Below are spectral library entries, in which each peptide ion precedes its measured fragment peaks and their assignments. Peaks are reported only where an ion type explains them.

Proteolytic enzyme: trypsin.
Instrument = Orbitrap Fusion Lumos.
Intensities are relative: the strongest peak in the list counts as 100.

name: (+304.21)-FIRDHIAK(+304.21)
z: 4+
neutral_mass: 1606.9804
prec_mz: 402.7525
mz_values: [110.071, 305.214, 325.189, 361.237, 418.751, 451.320, 452.283, 478.274, 487.280, 522.357, 543.825, 565.363, 579.340, 635.441, 836.493]
intensity_values: [8, 10, 4, 8, 97, 48, 7, 10, 100, 53, 2, 3, 4, 2, 4]
label: ["imm(H)", "whole tag", "b5 3+", "b3 2+", "b4 2+", "y1", "b1", "b5-H2O 2+", "b5 2+", "y2", "b6 2+", "b2", "b7 2+", "y3", "b4"]
ID confidence: almost certain, 99%

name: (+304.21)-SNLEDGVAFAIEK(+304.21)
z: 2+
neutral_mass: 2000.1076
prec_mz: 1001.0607
mz_values: [392.245, 451.320, 693.446, 863.439, 911.549, 920.461, 982.579, 992.060, 992.543, 1019.533, 1090.571, 1138.680, 1237.633, 1308.669]
intensity_values: [27, 72, 52, 100, 31, 33, 48, 27, 28, 49, 55, 70, 58, 47]
label: ["b1", "y1", "y3", "b5", "y5", "b6", "y6", "precursor-H2O 2+", "precursor-NH3 2+", "b7", "b8", "y8", "b9", "b10"]
ID confidence: almost certain, 99%

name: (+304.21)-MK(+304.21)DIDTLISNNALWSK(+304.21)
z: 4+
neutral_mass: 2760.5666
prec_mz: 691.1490
mz_values: [159.091, 202.082, 229.092, 305.214, 316.125, 354.205, 387.161, 451.319, 492.295, 538.351, 548.836, 606.349, 647.869, 656.874, 704.410, 713.415, 724.430, 769.957, 804.468, 813.473, 837.512, 861.489, 870.495, 919.006, 927.515, 954.520, 963.034]
intensity_values: [24, 4, 4, 4, 6, 16, 7, 38, 21, 85, 9, 39, 25, 62, 21, 100, 72, 46, 11, 17, 14, 7, 13, 5, 17, 5, 17]
label: ["imm(W)", "int. SN", "int. NN", "whole tag", "int. SNN", "y3-NH3 2+", "int. SNNA", "y1", "b3 2+", "y2", "b4 2+", "b5 2+", "b6-H2O 2+", "b6 2+", "b7-H2O 2+", "b7 2+", "y3", "b8 2+", "b9-H2O 2+", "b9 2+", "y4", "b10-H2O 2+", "b10 2+", "b11-NH3 2+", "b11 2+", "b12-NH3 2+", "b12 2+"]
ID confidence: almost certain, 99%

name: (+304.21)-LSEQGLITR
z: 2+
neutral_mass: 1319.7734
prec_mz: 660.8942
mz_values: [175.119, 259.139, 305.214, 372.223, 390.303, 418.298, 505.334, 559.354, 634.372, 651.886, 687.412, 762.436, 816.457, 819.452, 903.489, 904.539, 932.540, 1045.625]
intensity_values: [72, 34, 34, 13, 26, 49, 17, 17, 42, 37, 82, 22, 21, 100, 83, 21, 93, 23]
label: ["y1", "y2-NH3", "whole tag", "y3-NH3", "a1", "b1", "b2", "y5", "b3", "precursor-H2O 2+", "y6", "b4", "y7", "b5", "y8", "a6", "b6", "b7"]
ID confidence: almost certain, 99%

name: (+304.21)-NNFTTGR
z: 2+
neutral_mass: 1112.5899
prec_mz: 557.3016
mz_values: [120.081, 175.119, 215.113, 232.140, 316.161, 333.187, 419.258, 434.235, 533.300, 548.294, 548.788, 581.302, 652.373, 678.318, 680.368, 695.346, 763.408, 781.414]
intensity_values: [26, 47, 21, 19, 29, 25, 29, 17, 100, 16, 30, 20, 23, 22, 56, 25, 15, 43]
label: ["imm(F)", "y1", "y2-NH3", "y2", "y3-NH3", "y3", "b1", "y4", "b2", "precursor-H2O 2+", "precursor-NH3 2+", "y5", "a3", "y6-NH3", "b3", "y6", "b4-H2O", "b4"]
ID confidence: almost certain, 99%